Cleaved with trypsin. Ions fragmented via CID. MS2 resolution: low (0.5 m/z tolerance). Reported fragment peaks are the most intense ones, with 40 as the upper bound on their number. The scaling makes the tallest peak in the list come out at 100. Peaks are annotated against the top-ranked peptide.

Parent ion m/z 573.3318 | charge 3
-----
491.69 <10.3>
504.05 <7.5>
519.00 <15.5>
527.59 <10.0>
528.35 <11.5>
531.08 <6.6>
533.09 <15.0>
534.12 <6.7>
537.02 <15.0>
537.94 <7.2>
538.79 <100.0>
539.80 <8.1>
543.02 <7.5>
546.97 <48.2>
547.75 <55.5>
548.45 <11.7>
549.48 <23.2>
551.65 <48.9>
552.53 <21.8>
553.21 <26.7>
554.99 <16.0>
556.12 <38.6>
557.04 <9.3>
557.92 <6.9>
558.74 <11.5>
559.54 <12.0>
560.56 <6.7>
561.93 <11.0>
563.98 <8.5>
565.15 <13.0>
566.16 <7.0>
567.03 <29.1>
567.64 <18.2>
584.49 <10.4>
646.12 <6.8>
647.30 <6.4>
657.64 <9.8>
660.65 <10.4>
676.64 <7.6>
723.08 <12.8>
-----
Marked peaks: nothing assigned
Ranking: not identified
Observed mass: 1716.974 Da